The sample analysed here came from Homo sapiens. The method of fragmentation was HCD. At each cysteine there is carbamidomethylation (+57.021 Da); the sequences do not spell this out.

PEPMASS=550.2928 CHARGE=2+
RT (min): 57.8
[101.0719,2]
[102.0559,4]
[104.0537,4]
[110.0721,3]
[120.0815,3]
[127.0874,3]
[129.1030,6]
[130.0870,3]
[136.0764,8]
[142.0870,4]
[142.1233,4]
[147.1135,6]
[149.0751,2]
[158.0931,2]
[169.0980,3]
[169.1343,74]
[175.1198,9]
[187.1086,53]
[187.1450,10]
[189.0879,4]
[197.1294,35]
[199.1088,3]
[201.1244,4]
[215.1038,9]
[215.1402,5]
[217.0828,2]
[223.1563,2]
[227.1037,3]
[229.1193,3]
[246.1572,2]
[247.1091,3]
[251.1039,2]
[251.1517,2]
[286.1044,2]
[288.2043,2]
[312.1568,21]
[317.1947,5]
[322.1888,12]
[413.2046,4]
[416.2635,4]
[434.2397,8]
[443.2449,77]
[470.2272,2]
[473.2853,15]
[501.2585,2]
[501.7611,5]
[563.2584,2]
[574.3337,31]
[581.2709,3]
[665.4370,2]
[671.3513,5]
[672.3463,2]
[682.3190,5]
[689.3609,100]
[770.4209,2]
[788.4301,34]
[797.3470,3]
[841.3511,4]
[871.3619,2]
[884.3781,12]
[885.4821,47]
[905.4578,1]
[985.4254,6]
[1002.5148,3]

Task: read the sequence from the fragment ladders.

The precursor, m/z 550.2928 with charge state 2+, has neutral mass 1098.571 Da.

We read the y series from the C-terminus, starting from water plus a proton (19.018):
y1 175.1198: +156.1020 = R
y2 246.1572: +71.0374 = A
y3 317.1947: +71.0375 = A
y4 416.2635: +99.0688 = V
y5 473.2853: +57.0218 = G
y6 574.3337: +101.0484 = T
y7 689.3609: +115.0272 = D
y8 788.4301: +99.0692 = V
y9 885.4821: +97.0520 = P
Beyond the last y ion, up to the whole peptide (MH+): 214.10 = perhaps D + V (order unknown)

b-ion ladder, read starting at the N-terminus, from a single proton (1.007):
b2 215.1038: +214.0965 = perhaps D + V (order unknown)
b3 312.1568: +97.0530 = P

From these steps alone: <214.0965>PVDTGVAAR.

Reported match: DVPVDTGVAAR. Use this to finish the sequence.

DV weighs 214.095, for the gap of 214.0965.
Peptide mass: 1098.567 Da (calculated).

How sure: almost certain
Assignments: 158.0931 is y1-17; 169.1343 is internal VP-28; 175.1198 is y1; 187.1086 is a2; 189.0879 is internal DT-28; 197.1294 is internal VP; 215.1038 is b2; 217.0828 is internal DT; 246.1572 is y2; 312.1568 is b3; 317.1947 is y3; 413.2046 is internal PVDT; 416.2635 is y4; 434.2397 is y9-18^2; 443.2449 is y9^2; 470.2272 is internal PVDTG; 473.2853 is y5; 574.3337 is y6; 671.3513 is y7-18; 689.3609 is y7; 770.4209 is y8-18; 788.4301 is y8; 885.4821 is y9